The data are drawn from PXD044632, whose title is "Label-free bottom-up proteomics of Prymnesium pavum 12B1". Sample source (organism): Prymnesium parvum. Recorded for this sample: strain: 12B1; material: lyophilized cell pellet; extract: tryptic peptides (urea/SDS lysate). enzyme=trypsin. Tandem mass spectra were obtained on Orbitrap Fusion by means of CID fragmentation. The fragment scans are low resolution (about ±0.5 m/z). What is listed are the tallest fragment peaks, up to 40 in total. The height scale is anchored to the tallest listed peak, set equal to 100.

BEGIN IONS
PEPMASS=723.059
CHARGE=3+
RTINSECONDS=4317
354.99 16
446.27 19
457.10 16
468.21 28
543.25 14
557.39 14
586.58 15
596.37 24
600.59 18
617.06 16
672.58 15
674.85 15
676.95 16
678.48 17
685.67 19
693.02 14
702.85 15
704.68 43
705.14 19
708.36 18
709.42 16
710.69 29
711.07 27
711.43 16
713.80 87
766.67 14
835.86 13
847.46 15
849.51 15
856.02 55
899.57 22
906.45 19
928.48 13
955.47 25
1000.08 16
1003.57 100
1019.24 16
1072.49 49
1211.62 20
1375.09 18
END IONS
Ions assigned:
y8+	906.45
y9+	1003.57
y11++	617.06
y17++	856.02
y18++	899.57
y20++	1000.08
b5+	457.10
b11++	468.21
Leading candidate: APSNSPAPAAATKPPVYSSLLK - fairly high
Share of listed intensity explained: 28%
Backbone bonds with an ion: 6 of 21
Observed mass: 2166.155 Da